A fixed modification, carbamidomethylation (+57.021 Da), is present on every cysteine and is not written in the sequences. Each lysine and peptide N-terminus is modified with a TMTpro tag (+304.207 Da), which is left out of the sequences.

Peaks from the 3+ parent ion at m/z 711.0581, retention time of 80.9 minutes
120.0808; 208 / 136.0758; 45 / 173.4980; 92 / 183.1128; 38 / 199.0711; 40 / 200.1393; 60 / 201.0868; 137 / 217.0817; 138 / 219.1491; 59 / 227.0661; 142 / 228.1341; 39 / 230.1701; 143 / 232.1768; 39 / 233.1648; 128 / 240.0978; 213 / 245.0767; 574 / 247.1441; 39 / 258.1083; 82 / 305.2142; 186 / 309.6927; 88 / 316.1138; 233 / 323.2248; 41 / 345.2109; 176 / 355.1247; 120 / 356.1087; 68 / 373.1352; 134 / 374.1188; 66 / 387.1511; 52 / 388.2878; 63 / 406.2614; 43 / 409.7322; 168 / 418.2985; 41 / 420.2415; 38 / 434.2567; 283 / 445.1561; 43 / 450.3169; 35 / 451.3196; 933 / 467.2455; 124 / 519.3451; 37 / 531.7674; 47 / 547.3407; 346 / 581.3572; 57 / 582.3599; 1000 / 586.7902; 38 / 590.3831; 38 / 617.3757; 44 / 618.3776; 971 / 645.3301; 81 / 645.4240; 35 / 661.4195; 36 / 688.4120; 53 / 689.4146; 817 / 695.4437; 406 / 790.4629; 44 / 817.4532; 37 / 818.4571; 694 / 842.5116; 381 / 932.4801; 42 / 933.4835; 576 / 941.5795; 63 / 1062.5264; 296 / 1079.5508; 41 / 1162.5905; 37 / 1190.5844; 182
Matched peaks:
451.3196	y1 +K
582.3599	y2 +M
695.4437	y3 +L
842.5116	y4 +F
941.5795	y5 +V
434.2567	b1 +E
547.3407	b2 +L
618.3776	b3 +A
689.4146	b4 +A
818.4571	b5 +E
933.4835	b6 +D
1062.5264	b7 +E
1190.5844	b8 +Q
406.2614	a1
519.3451	a2
590.3831	a3
661.4195	a4
790.4629	a5
1162.5905	a8
200.1393	int(QV-CO)
201.0868	int(AE)
217.0817	int(ED-CO)
219.1491	int(VF-CO)
227.0661	int(ED-H2O)
228.1341	int(QV)
240.0978	int(EQ-H2O)
245.0767	int(ED)
247.1441	int(VF)
258.1083	int(EQ)
316.1138	int(AED)
355.1247	int(DEQ-H2O)
356.1087	int(EDE-H2O)
373.1352	int(DEQ)
374.1188	int(EDE)
387.1511	int(AAED)
445.1561	int(AEDE)
120.0808	imm. F
305.2142	tag ion
Proposed sequence: ELAAEDEQVFLMK
Confidence in the match: 99%
Modified residues: only the fixed ones | Formula: C83[13C]14H157N17[15N]4O29S | Error: -0.1 ppm | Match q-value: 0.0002 | Order taken from the database: none

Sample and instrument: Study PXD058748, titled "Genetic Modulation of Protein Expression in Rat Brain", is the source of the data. Sample organism: Rattus norvegicus. Sample conditions: material: whole brain. Proteins were digested with trypsin. Instrument: Orbitrap Fusion; fragmentation: HCD.